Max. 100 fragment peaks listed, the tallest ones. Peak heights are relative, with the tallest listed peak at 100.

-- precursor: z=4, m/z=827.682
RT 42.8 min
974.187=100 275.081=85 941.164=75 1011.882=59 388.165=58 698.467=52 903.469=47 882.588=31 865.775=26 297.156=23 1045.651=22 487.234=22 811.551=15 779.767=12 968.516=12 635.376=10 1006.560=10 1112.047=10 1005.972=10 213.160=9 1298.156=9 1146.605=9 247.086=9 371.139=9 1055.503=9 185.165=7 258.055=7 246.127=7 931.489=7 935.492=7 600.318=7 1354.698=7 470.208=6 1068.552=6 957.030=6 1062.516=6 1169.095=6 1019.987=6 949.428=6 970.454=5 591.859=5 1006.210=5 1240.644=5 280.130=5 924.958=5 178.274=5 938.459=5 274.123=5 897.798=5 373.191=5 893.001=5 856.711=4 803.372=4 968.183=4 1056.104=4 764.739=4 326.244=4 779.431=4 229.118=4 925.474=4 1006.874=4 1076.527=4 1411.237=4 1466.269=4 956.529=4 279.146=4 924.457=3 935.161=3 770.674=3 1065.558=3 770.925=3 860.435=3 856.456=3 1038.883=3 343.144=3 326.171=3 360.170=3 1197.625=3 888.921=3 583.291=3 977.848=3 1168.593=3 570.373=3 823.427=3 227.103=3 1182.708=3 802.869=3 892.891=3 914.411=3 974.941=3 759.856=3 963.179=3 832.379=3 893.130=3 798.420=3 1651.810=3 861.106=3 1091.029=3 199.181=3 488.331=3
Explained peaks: 974.187 [y24³⁺] | 275.081 [b2] | 941.164 [y23³⁺] | 1011.882 [y25³⁺] | 388.165 [b3] | 698.467 [y6] | 903.469 [y22³⁺] | 882.588 [y8] | 865.775 [y21³⁺] | 1045.651 [y9] | 487.234 [b4] | 811.551 [y7] | 635.376 [y11²⁺] | 213.160 [internal IV] | 1298.156 [y21²⁺] | 1146.605 [y18²⁺] | 247.086 [a2] | 371.139 [b3-NH3] | 185.165 [internal IV-CO] | 258.055 [b2-NH3] | 246.127 [internal C[Carbamidomethyl]I-CO] | 600.318 [b5] | 1354.698 [y22²⁺] | 470.208 [b4-NH3] | 1019.987 [b16²⁺] | 591.859 [y10²⁺] | 1240.644 [y20²⁺] | 274.123 [internal C[Carbamidomethyl]I] | 373.191 [internal C[Carbamidomethyl]IV] | 764.739 [y18³⁺] | 326.244 [internal IVL] | 229.118 [internal ID] | 1411.237 [y23²⁺] | 360.170 [a3] | 583.291 [b5-NH3] | 823.427 [precursor-NH3⁴⁺] | 1182.708 [y10] | 798.420 [y19³⁺] | 488.331 [y4]
Possible sequences: {"NC[Carbamidomethyl]IVLIDSTPYRQWYESHYALPLGRKK": "confident, 99%"}
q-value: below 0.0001
Order not shown by the fragments: N1-C2, P10-E16, P22-L23, G24-K27

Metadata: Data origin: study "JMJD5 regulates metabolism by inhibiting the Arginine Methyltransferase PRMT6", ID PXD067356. Species in the dataset: Homo sapiens and Mus musculus. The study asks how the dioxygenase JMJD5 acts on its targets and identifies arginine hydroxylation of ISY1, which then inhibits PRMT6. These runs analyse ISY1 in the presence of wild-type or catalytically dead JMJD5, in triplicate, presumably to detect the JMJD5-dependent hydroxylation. PAC digest on HILIC beads (KingFisher) with trypsin; nanoLC on 25 cm Aurora C18 column, 70 min gradient; Orbitrap Fusion Lumos, DIA mode (45 windows). Recorded for this sample: genotype: JMJD5 wild type. Enzymatic digestion was performed using trypsin. Fragment spectra were generated by HCD and measured on Orbitrap Fusion Lumos.